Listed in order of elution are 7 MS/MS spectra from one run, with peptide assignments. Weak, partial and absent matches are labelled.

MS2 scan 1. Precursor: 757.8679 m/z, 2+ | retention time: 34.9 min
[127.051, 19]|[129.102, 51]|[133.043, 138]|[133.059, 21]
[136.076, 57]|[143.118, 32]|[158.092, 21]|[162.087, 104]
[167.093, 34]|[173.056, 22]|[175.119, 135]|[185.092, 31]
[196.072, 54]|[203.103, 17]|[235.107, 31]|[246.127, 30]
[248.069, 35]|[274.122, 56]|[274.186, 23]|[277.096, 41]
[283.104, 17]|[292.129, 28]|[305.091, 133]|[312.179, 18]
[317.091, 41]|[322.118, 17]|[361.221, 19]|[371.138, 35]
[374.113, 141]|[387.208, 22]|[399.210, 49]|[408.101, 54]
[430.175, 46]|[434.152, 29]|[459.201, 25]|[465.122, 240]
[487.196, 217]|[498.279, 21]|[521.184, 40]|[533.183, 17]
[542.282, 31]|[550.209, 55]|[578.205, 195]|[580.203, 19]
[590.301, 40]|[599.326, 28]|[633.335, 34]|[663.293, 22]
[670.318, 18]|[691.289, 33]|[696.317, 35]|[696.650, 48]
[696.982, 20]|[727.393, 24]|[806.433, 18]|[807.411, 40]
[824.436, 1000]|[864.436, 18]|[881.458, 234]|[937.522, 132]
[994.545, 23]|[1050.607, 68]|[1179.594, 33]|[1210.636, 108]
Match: [+57.0215]-SC[+57.0215]C[+57.0215]LIPQTVSHR [good]
Peaks accounted for:
[127.051, 19] ?|[129.102, 51] ?|[133.043, 138] immonium C(cam)|[133.059, 21] ?
[136.076, 57] ?|[143.118, 32] ?|[158.092, 21] y_1-NH3+|[162.087, 104] ?
[167.093, 34] ?|[173.056, 22] ?|[175.119, 135] y_1+|[185.092, 31] ?
[196.072, 54] ?|[203.103, 17] ?|[235.107, 31] ?|[246.127, 30] int(C[+57.0215]L-CO)
[248.069, 35] ?|[274.122, 56] int(C[+57.0215]L)|[274.186, 23] ?|[277.096, 41] a_2+
[283.104, 17] ?|[292.129, 28] ?|[305.091, 133] b_2+|[312.179, 18] y_2+
[317.091, 41] ?|[322.118, 17] ?|[361.221, 19] ?|[371.138, 35] ?
[374.113, 141] ?|[387.208, 22] int(C[+57.0215]LI)|[399.210, 49] y_3+|[408.101, 54] ?
[430.175, 46] ?|[434.152, 29] int(C[+57.0215]C[+57.0215]L)|[459.201, 25] ?|[465.122, 240] b_3+
[487.196, 217] ?|[498.279, 21] y_4+|[521.184, 40] ?|[533.183, 17] ?
[542.282, 31] ?|[550.209, 55] a_4+|[578.205, 195] b_4+|[580.203, 19] ?
[590.301, 40] ?|[599.326, 28] y_5+|[633.335, 34] ?|[663.293, 22] a_5+
[670.318, 18] ?|[691.289, 33] b_5+|[696.317, 35] ?|[696.650, 48] ?
[696.982, 20] ?|[727.393, 24] ?|[806.433, 18] y_7-H2O+|[807.411, 40] y_7-NH3+
[824.436, 1000] y_7+|[864.436, 18] ?|[881.458, 234] ?|[937.522, 132] y_8+
[994.545, 23] ?|[1050.607, 68] y_9+|[1179.594, 33] ?|[1210.636, 108] y_10+

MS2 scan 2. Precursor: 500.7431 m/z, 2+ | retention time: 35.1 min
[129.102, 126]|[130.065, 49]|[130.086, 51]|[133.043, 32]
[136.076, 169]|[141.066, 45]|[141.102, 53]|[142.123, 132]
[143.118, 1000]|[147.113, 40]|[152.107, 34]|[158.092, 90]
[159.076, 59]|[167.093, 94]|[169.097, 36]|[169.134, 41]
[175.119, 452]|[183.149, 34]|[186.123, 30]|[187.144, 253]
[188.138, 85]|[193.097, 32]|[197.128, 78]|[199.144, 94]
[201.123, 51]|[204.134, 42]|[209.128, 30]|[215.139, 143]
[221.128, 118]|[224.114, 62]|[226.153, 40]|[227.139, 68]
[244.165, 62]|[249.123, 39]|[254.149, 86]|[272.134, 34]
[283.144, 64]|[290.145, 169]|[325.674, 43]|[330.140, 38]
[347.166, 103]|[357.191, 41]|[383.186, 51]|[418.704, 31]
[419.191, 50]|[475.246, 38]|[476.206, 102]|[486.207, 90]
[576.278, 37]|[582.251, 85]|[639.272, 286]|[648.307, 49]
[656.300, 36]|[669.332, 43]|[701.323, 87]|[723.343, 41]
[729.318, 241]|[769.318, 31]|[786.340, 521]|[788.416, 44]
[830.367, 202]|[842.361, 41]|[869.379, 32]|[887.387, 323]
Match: ITFYED[+57.0215]R [tentative] / ITFYE[+57.0215]DR [speculative]
Same sequence; the site is what is uncertain.
Peaks accounted for (top candidate):
[129.102, 126] ?|[130.065, 49] ?|[130.086, 51] ?|[133.043, 32] ?
[136.076, 169] immonium Y|[141.066, 45] ?|[141.102, 53] ?|[142.123, 132] ?
[143.118, 1000] ?|[147.113, 40] ?|[152.107, 34] ?|[158.092, 90] y_1-NH3+
[159.076, 59] ?|[167.093, 94] ?|[169.097, 36] ?|[169.134, 41] ?
[175.119, 452] y_1+|[183.149, 34] ?|[186.123, 30] ?|[187.144, 253] a_2+
[188.138, 85] ?|[193.097, 32] ?|[197.128, 78] b_2-H2O+|[199.144, 94] ?
[201.123, 51] ?|[204.134, 42] ?|[209.128, 30] ?|[215.139, 143] b_2+
[221.128, 118] ?|[224.114, 62] ?|[226.153, 40] ?|[227.139, 68] ?
[244.165, 62] ?|[249.123, 39] ?|[254.149, 86] ?|[272.134, 34] ?
[283.144, 64] ?|[290.145, 169] ?|[325.674, 43] ?|[330.140, 38] y_2-NH3+
[347.166, 103] y_2+|[357.191, 41] ?|[383.186, 51] ?|[418.704, 31] ?
[419.191, 50] ?|[475.246, 38] ?|[476.206, 102] y_3+|[486.207, 90] ?
[576.278, 37] ?|[582.251, 85] ?|[639.272, 286] y_4+|[648.307, 49] ?
[656.300, 36] ?|[669.332, 43] ?|[701.323, 87] ?|[723.343, 41] ?
[729.318, 241] ?|[769.318, 31] y_5-NH3+|[786.340, 521] y_5+|[788.416, 44] ?
[830.367, 202] ?|[842.361, 41] ?|[869.379, 32] y_6-H2O+|[887.387, 323] y_6+

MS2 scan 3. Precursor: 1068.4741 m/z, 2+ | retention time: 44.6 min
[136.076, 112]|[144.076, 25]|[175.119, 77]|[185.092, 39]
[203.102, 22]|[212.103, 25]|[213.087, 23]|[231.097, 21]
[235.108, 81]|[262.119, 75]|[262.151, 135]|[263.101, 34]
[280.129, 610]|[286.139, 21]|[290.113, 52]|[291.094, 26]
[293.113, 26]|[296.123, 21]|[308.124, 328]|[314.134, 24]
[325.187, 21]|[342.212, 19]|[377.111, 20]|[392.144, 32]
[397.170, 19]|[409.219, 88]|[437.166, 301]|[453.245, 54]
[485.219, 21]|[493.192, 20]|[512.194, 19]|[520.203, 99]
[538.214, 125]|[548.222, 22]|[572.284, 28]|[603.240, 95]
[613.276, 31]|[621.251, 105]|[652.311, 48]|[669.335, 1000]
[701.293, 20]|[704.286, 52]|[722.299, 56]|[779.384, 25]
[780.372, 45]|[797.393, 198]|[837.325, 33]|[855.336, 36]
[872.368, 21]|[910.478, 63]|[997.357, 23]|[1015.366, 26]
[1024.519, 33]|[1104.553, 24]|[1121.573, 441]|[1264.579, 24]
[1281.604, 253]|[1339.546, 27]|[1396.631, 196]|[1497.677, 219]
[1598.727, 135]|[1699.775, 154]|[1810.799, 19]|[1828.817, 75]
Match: [+57.0215]-SYETTTDC[+57.0215]PNLQPYFSR [fair]
Peaks accounted for:
[136.076, 112] immonium Y|[144.076, 25] ?|[175.119, 77] y_1+|[185.092, 39] int(TT-H2O)
[203.102, 22] int(TT)|[212.103, 25] int(PN)|[213.087, 23] int(ET-H2O)|[231.097, 21] int(ET)
[235.108, 81] int(FS)|[262.119, 75] ?|[262.151, 135] y_2+|[263.101, 34] ?
[280.129, 610] a_2+|[286.139, 21] ?|[290.113, 52] b_2-H2O+|[291.094, 26] ?
[293.113, 26] int(YE)|[296.123, 21] ?|[308.124, 328] b_2+|[314.134, 24] ?
[325.187, 21] int(PNL)|[342.212, 19] ?|[377.111, 20] int(TDC[+57.0215])|[392.144, 32] ?
[397.170, 19] ?|[409.219, 88] y_3+|[437.166, 301] b_3+|[453.245, 54] int(PNLQ)
[485.219, 21] int(C[+57.0215]PNL)|[493.192, 20] ?|[512.194, 19] ?|[520.203, 99] b_4-H2O+
[538.214, 125] b_4+|[548.222, 22] ?|[572.284, 28] y_4+|[603.240, 95] ?
[613.276, 31] ?|[621.251, 105] b_5-H2O+|[652.311, 48] y_5-NH3+|[669.335, 1000] y_5+
[701.293, 20] ?|[704.286, 52] ?|[722.299, 56] b_6-H2O+|[779.384, 25] y_6-H2O+
[780.372, 45] y_6-NH3+|[797.393, 198] y_6+|[837.325, 33] b_7-H2O+|[855.336, 36] b_7+
[872.368, 21] ?|[910.478, 63] y_7+|[997.357, 23] b_8-H2O+|[1015.366, 26] b_8+
[1024.519, 33] y_8+|[1104.553, 24] y_9-NH3+|[1121.573, 441] y_9+|[1264.579, 24] y_10-NH3+
[1281.604, 253] y_10+|[1339.546, 27] b_11+|[1396.631, 196] y_11+|[1497.677, 219] y_12+
[1598.727, 135] y_13+|[1699.775, 154] y_14+|[1810.799, 19] y_15-H2O+|[1828.817, 75] y_15+

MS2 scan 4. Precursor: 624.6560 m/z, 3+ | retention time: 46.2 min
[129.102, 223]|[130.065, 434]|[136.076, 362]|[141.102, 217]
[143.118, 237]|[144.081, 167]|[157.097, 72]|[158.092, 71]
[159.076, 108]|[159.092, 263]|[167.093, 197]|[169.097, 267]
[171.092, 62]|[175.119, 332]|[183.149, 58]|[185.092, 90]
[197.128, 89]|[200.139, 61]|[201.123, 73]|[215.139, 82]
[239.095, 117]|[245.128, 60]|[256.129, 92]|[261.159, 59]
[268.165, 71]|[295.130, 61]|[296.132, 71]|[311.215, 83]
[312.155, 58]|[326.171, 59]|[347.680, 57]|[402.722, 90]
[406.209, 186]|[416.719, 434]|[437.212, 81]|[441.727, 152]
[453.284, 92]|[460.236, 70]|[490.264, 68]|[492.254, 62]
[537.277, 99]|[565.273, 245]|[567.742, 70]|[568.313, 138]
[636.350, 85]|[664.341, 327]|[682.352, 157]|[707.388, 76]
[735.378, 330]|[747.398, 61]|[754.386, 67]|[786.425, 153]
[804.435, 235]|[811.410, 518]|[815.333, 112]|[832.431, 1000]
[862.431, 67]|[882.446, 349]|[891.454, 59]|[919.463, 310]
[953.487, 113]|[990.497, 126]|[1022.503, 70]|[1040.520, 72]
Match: [+57.0215]-LM[+15.9949]DALKHASNMLGELR [speculative]
Peaks accounted for:
[129.102, 223] ?|[130.065, 434] ?|[136.076, 362] ?|[141.102, 217] ?
[143.118, 237] a_1+|[144.081, 167] ?|[157.097, 72] ?|[158.092, 71] y_1-NH3+
[159.076, 108] ?|[159.092, 263] ?|[167.093, 197] ?|[169.097, 267] ?
[171.092, 62] ?|[175.119, 332] y_1+|[183.149, 58] ?|[185.092, 90] ?
[197.128, 89] ?|[200.139, 61] ?|[201.123, 73] ?|[215.139, 82] ?
[239.095, 117] ?|[245.128, 60] ?|[256.129, 92] ?|[261.159, 59] ?
[268.165, 71] ?|[295.130, 61] ?|[296.132, 71] int(HAS)|[311.215, 83] ?
[312.155, 58] ?|[326.171, 59] ?|[347.680, 57] ?|[402.722, 90] ?
[406.209, 186] ?|[416.719, 434] y_7++|[437.212, 81] ?|[441.727, 152] b_7++
[453.284, 92] ?|[460.236, 70] y_8++|[490.264, 68] ?|[492.254, 62] ?
[537.277, 99] ?|[565.273, 245] ?|[567.742, 70] ?|[568.313, 138] ?
[636.350, 85] ?|[664.341, 327] ?|[682.352, 157] ?|[707.388, 76] ?
[735.378, 330] ?|[747.398, 61] ?|[754.386, 67] ?|[786.425, 153] ?
[804.435, 235] ?|[811.410, 518] ?|[815.333, 112] ?|[832.431, 1000] y_7+
[862.431, 67] ?|[882.446, 349] b_7+|[891.454, 59] ?|[919.463, 310] y_8+
[953.487, 113] b_8+|[990.497, 126] y_9+|[1022.503, 70] b_9-H2O+|[1040.520, 72] b_9+

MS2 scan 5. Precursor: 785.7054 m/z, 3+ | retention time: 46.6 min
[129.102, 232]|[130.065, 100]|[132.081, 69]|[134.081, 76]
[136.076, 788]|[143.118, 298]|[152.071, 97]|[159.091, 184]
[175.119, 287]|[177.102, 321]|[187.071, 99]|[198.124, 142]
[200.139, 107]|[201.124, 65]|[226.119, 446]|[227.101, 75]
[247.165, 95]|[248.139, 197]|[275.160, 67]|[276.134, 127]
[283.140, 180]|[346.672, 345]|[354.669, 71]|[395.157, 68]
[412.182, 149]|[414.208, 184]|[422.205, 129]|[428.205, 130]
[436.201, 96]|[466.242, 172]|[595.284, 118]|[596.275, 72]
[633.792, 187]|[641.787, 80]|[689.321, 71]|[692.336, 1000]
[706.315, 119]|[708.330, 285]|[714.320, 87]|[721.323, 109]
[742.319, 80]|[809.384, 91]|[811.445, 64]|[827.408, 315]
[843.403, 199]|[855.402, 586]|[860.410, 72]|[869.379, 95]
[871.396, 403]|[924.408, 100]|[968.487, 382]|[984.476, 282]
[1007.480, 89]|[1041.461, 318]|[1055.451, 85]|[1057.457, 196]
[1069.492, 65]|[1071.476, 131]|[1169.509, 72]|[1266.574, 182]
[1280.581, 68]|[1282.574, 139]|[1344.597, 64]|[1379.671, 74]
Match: NFAGYM[+15.9949]YILPQGEYPEYQR [firm]
Peaks accounted for:
[129.102, 232] ?|[130.065, 100] ?|[132.081, 69] ?|[134.081, 76] ?
[136.076, 788] immonium Y|[143.118, 298] ?|[152.071, 97] ?|[159.091, 184] ?
[175.119, 287] y_1+|[177.102, 321] ?|[187.071, 99] ?|[198.124, 142] ?
[200.139, 107] ?|[201.124, 65] ?|[226.119, 446] ?|[227.101, 75] ?
[247.165, 95] ?|[248.139, 197] ?|[275.160, 67] ?|[276.134, 127] int(FAG)
[283.140, 180] int(PQG)|[346.672, 345] y_5++|[354.669, 71] ?|[395.157, 68] ?
[412.182, 149] int(PQGE)|[414.208, 184] ?|[422.205, 129] ?|[428.205, 130] y_6++
[436.201, 96] ?|[466.242, 172] y_3+|[595.284, 118] y_4+|[596.275, 72] ?
[633.792, 187] y_10++|[641.787, 80] ?|[689.321, 71] ?|[692.336, 1000] y_5+
[706.315, 119] ?|[708.330, 285] ?|[714.320, 87] ?|[721.323, 109] ?
[742.319, 80] ?|[809.384, 91] ?|[811.445, 64] ?|[827.408, 315] ?
[843.403, 199] ?|[855.402, 586] y_6+|[860.410, 72] ?|[869.379, 95] ?
[871.396, 403] ?|[924.408, 100] ?|[968.487, 382] ?|[984.476, 282] ?
[1007.480, 89] ?|[1041.461, 318] y_8+|[1055.451, 85] ?|[1057.457, 196] ?
[1069.492, 65] ?|[1071.476, 131] ?|[1169.509, 72] ?|[1266.574, 182] y_10+
[1280.581, 68] ?|[1282.574, 139] ?|[1344.597, 64] ?|[1379.671, 74] y_11+

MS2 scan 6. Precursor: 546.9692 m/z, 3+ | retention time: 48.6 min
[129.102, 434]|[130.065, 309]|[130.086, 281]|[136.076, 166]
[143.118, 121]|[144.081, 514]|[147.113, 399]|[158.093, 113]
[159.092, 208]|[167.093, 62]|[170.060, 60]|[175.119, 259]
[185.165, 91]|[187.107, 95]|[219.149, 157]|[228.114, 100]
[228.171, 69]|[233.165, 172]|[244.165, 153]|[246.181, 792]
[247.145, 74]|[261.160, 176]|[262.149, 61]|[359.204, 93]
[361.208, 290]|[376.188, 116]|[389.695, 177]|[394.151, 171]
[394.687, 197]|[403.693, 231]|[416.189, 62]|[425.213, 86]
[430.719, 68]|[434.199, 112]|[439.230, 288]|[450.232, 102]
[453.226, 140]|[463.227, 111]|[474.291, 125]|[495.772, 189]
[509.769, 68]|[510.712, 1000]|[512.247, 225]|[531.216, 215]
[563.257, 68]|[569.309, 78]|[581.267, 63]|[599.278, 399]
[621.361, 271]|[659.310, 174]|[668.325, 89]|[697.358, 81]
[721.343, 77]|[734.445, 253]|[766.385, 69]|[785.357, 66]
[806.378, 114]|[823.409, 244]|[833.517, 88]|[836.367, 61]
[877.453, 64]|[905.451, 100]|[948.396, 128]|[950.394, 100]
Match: [+57.0215]-SDRDKFVIFLDVK [tentative] / SD[+57.0215]RDKFVIFLDVK [speculative]
Same sequence; the site is what is uncertain.
Peaks accounted for (top candidate):
[129.102, 434] y_1-H2O+|[130.065, 309] ?|[130.086, 281] y_1-NH3+|[136.076, 166] ?
[143.118, 121] ?|[144.081, 514] ?|[147.113, 399] y_1+|[158.093, 113] ?
[159.092, 208] ?|[167.093, 62] ?|[170.060, 60] ?|[175.119, 259] ?
[185.165, 91] ?|[187.107, 95] ?|[219.149, 157] ?|[228.114, 100] ?
[228.171, 69] y_2-H2O+|[233.165, 172] ?|[244.165, 153] ?|[246.181, 792] y_2+
[247.145, 74] ?|[261.160, 176] ?|[262.149, 61] ?|[359.204, 93] ?
[361.208, 290] y_3+|[376.188, 116] int(FLD)|[389.695, 177] ?|[394.151, 171] ?
[394.687, 197] b_6-H2O++|[403.693, 231] b_6++|[416.189, 62] b_3+|[425.213, 86] ?
[430.719, 68] ?|[434.199, 112] ?|[439.230, 288] ?|[450.232, 102] ?
[453.226, 140] b_7++|[463.227, 111] ?|[474.291, 125] y_4+|[495.772, 189] ?
[509.769, 68] b_8++|[510.712, 1000] ?|[512.247, 225] ?|[531.216, 215] b_4+
[563.257, 68] ?|[569.309, 78] ?|[581.267, 63] ?|[599.278, 399] ?
[621.361, 271] y_5+|[659.310, 174] b_5+|[668.325, 89] ?|[697.358, 81] b_11++
[721.343, 77] ?|[734.445, 253] y_6+|[766.385, 69] ?|[785.357, 66] ?
[806.378, 114] b_6+|[823.409, 244] ?|[833.517, 88] y_7+|[836.367, 61] ?
[877.453, 64] a_7+|[905.451, 100] b_7+|[948.396, 128] ?|[950.394, 100] ?

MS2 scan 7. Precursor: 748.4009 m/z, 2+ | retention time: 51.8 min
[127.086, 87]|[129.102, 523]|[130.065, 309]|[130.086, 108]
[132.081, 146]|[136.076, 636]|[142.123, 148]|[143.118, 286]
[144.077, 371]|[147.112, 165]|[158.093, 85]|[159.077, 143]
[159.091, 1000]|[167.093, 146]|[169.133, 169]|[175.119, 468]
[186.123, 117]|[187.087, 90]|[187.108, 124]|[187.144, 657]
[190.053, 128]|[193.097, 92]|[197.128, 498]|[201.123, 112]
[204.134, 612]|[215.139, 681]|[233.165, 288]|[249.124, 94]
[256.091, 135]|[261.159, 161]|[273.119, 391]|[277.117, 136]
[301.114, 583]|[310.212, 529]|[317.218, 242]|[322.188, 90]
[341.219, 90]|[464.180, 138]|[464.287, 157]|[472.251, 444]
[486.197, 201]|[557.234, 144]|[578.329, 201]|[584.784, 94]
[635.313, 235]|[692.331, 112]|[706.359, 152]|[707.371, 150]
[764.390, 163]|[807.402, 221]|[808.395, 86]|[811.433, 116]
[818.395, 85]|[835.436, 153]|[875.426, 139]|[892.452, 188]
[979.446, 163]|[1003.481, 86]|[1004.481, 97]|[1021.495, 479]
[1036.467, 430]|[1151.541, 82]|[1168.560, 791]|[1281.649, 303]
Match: LTIFEQE[+57.0215]NFLGK [fair] / LTIFE[+57.0215]QENFLGK [speculative]
Same sequence; the site is what is uncertain.
Peaks accounted for (top candidate):
[127.086, 87] ?|[129.102, 523] y_1-H2O+|[130.065, 309] ?|[130.086, 108] y_1-NH3+
[132.081, 146] ?|[136.076, 636] ?|[142.123, 148] ?|[143.118, 286] ?
[144.077, 371] ?|[147.112, 165] y_1+|[158.093, 85] ?|[159.077, 143] ?
[159.091, 1000] ?|[167.093, 146] ?|[169.133, 169] ?|[175.119, 468] ?
[186.123, 117] y_2-H2O+|[187.087, 90] ?|[187.108, 124] y_2-NH3+|[187.144, 657] a_2+
[190.053, 128] ?|[193.097, 92] ?|[197.128, 498] b_2-H2O+|[201.123, 112] ?
[204.134, 612] y_2+|[215.139, 681] b_2+|[233.165, 288] ?|[249.124, 94] ?
[256.091, 135] ?|[261.159, 161] ?|[273.119, 391] ?|[277.117, 136] ?
[301.114, 583] ?|[310.212, 529] b_3-H2O+|[317.218, 242] y_3+|[322.188, 90] ?
[341.219, 90] ?|[464.180, 138] ?|[464.287, 157] y_4+|[472.251, 444] ?
[486.197, 201] ?|[557.234, 144] ?|[578.329, 201] y_5+|[584.784, 94] y_9++
[635.313, 235] ?|[692.331, 112] ?|[706.359, 152] ?|[707.371, 150] ?
[764.390, 163] y_6+|[807.402, 221] ?|[808.395, 86] ?|[811.433, 116] ?
[818.395, 85] ?|[835.436, 153] ?|[875.426, 139] y_7-NH3+|[892.452, 188] y_7+
[979.446, 163] ?|[1003.481, 86] y_8-H2O+|[1004.481, 97] y_8-H2O+ M+1|[1021.495, 479] y_8+
[1036.467, 430] ?|[1151.541, 82] y_9-NH3+|[1168.560, 791] y_9+|[1281.649, 303] y_10+

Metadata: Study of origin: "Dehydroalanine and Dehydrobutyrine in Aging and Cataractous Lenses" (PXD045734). Species sampled: Homo sapiens. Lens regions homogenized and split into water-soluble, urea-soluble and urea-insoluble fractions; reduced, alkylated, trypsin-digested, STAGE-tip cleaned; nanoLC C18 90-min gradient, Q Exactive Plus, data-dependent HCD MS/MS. Experimental condition: material: lens fiber cells; extract: urea-insoluble fraction; lens region: outer nucleus. Digestion enzyme: trypsin. Fragmentation method: HCD.